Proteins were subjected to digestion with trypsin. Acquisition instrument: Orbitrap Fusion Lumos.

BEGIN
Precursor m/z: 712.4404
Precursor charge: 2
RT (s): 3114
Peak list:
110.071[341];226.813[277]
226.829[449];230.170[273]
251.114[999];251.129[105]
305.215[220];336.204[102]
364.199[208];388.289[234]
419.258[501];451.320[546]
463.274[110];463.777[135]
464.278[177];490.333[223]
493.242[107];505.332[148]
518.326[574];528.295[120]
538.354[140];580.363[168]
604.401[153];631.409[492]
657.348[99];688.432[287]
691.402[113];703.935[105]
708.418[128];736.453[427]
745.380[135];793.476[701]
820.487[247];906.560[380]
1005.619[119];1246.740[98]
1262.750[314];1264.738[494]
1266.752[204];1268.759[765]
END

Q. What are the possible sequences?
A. (+304.21)-NVLGPTSK(+304.21) - 0.99

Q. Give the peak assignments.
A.
  305.215 whole tag
  419.258 b1+
  451.320 y1+
  490.333 a2+
  518.326 b2+
  538.354 y2+
  631.409 b3+
  688.432 b4+
  703.935 precursor-NH3++
  736.453 y4+
  793.476 y5+
  906.560 y6+
  1005.619 y7+

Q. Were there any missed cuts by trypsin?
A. None were missed.

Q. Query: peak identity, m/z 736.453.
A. The ion y4+ gives the peak at m/z 736.453; it corresponds to the last 4 residues (PTSK), charge 1+.